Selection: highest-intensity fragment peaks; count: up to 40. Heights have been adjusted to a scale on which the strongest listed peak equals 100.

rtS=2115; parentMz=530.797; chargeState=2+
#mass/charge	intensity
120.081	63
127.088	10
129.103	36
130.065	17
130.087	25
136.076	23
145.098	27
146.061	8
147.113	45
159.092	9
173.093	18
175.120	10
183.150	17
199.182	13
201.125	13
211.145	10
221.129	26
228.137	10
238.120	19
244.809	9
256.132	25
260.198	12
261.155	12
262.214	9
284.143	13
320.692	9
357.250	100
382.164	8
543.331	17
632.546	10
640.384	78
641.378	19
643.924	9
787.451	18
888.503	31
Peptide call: ATTFPWPIK, 99%
Elemental formula: C53H77N11O12 | Explained intensity: 71% | Bond coverage: 7 of 8 | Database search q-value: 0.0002 | Order taken from the database: A1-T2
Peak identities: y3 at 357.250 | y5 at 640.384 | F immonium at 120.081 | y1 at 147.113 | y1-H2O at 129.103 | y7 at 888.503 | a2 at 145.098 | b3-H2O at 256.132 | y1-NH3 at 130.087 | b2 at 173.093 | y6 at 787.451 | y4 at 543.331 | int(PI-CO) at 183.150 | int(PW) at 284.143 | y2 at 260.198 | int(PI) at 211.145 | W immonium at 159.092 | y5++ at 320.692

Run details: Experimental condition: organism: Plasmodium falciparum; strain: NF54; extract: streptavidin pull-down of biotinylated proteins; method: nanoLC-MS/MS Orbitrap Exploris 480 DDA positive mode. Peptides were produced with trypsin as the protease. Peptide fragmentation: HCD.